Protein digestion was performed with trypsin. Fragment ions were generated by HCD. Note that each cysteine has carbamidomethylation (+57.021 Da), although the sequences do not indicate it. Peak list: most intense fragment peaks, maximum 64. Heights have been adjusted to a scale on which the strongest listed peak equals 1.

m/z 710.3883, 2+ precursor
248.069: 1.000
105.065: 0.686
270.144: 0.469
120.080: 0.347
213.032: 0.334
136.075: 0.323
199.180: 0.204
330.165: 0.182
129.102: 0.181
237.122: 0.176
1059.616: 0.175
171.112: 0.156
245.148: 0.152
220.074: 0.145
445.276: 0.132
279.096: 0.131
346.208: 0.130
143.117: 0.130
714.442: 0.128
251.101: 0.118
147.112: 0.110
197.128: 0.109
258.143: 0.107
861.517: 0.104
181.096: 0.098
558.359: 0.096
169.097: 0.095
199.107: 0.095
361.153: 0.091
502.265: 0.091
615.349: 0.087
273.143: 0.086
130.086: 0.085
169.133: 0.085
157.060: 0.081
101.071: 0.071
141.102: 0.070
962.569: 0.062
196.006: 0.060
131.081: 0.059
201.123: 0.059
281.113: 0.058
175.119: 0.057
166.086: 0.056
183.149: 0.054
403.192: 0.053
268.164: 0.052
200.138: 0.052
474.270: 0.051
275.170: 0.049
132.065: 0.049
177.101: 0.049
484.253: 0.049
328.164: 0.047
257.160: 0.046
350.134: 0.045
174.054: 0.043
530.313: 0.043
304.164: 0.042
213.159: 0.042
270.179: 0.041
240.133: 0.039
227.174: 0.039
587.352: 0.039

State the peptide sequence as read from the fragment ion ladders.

At charge 2+, a precursor m/z of 710.3883 gives a neutral mass of 1418.762 Da.

Beginning at water plus a proton (19.018), read the y ions from the C-terminus:
y1 147.112: +128.094 = K
y2 275.170: +128.058 = Q
y3 346.208: +71.038 = A
y4 445.276: +99.068 = V
y5 558.359: +113.083 = L/I
y? 714.442: +156.083 = a gap that may be R, or G + V (this step gives no order)
y? 861.517: +147.075 = F
y? 962.569: +101.052 = T
y? 1059.616: +97.047 = P
From the last y ion to the whole peptide (MH+): 360.15 = a gap, not read here

Starting from a proton (1.007), the b series reads from the N-terminus:
b2 248.069: +247.062 = a gap that may be C(+57.02) + S (this step gives no order)
b3 361.153: +113.084 = L/I

So far the sequence reads <247.062>LPTF<156.083>LVAQK, with masses in place of the unread parts. L is written for L/I.

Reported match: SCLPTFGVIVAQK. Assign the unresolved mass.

SC[Carbamidomethyl] weighs 247.063, for the gap of 247.062.
GV weighs 156.090, for the gap of 156.083.
Its calculated mass is 1418.759 Da, and the precursor gives 1418.762.

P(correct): 0.99
Annotated peaks:
  101.07 imm. Q
  120.08 imm. F
  129.10 y1-H2O
  130.09 y1-NH3
  147.11 y1
  220.07 a2
  248.07 b2
  257.16 y2-H2O
  258.14 y2-NH3
  270.18 internal GVI
  275.17 y2
  304.16 internal FGV
  346.21 y3
  361.15 b3
  445.28 y4
  502.27 internal PTFGV
  530.31 y10++
  558.36 y5
  615.35 internal PTFGVI
  714.44 y7
  861.52 y8
  962.57 y9
  1059.62 y10